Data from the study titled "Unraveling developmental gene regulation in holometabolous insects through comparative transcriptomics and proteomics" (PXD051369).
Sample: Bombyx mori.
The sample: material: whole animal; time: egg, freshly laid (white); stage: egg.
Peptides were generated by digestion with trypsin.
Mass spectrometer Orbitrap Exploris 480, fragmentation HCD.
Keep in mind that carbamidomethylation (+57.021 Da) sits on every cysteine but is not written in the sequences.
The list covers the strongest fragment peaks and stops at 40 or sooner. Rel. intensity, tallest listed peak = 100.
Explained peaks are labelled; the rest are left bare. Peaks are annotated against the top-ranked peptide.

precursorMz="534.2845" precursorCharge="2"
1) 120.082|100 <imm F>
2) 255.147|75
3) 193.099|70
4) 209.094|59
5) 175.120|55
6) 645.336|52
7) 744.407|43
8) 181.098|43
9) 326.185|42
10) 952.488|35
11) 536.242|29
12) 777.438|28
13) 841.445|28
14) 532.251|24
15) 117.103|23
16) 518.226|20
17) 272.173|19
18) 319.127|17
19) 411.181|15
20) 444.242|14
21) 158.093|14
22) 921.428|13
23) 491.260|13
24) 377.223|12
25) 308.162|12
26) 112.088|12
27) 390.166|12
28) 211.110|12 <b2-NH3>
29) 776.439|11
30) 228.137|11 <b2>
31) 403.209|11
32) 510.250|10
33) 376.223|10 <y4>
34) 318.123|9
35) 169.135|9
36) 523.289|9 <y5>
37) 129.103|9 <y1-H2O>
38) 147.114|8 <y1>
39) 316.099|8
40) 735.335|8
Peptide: VQGM(+15.99)LFAGTK
Confidence in the match: probable, 90%
Formula: C47H78N12O14S
Monoisotopic mass: 1066.5481 Da
Precursor error: +5.9 ppm
Share of listed intensity explained: 16%
Bond coverage: 4 of 9
Precursor neutral mass: 1066.554 Da